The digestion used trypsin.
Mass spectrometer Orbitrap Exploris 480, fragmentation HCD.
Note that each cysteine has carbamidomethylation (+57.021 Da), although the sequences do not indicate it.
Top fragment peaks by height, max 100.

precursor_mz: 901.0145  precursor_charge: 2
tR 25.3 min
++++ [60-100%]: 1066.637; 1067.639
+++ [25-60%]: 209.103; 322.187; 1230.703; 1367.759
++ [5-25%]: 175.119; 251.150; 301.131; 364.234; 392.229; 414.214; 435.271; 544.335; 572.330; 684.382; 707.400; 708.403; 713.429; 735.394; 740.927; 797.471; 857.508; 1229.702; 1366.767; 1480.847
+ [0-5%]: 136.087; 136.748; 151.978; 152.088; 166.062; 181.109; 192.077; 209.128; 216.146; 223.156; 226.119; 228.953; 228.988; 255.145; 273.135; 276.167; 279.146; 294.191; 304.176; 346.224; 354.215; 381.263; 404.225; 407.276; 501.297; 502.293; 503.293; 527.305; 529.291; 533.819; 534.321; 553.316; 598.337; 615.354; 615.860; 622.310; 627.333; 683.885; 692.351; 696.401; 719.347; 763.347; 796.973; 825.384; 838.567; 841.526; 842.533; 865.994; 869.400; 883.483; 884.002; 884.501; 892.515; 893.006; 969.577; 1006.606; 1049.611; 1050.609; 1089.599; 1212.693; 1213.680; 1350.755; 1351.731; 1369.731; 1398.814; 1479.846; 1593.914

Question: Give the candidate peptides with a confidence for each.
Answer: AHLLHYPQKPIVQTR
Confidence: confident

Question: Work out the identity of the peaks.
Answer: y9 (1066.637); b3 (322.187); b2 (209.103); b6 (735.394); b5 (572.330); y10 (1229.702); b4 (435.271); a5 (544.335); y11 (1366.767); y6 (713.429); a6 (707.400); internal HLL (364.234); internal HL (251.150); internal LHY (414.214); y1 (175.119); internal HY (301.131); internal HY-CO (273.135); y9-NH3 13C (1050.609); a4 (407.276); y9-NH3 (1049.611); y12 (1479.846); y11++ (683.885); y7 13C (842.533); a2 (181.109); y7 (841.526); y8 (969.577); internal HLLH (501.297); internal PQK (354.215); y3 (404.225); b3-H2O (304.176); y2 (276.167); y13++ (796.973); internal PQ (226.119); y4 (503.293); y9++ 13C (534.321); y6-NH3 (696.401); y9++ (533.819); y10++ (615.354); internal HL-CO (223.156); a3 (294.191)

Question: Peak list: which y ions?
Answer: y1, y2, y3, y4, y6, y7, y8, y9, y10, y11, y12 and y13.

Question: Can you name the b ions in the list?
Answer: b2, b3, b4, b5 and b6.

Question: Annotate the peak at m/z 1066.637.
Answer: It is y9 at m/z 1066.637: the last 9 residues (PQKPIVQTR), charge 1+.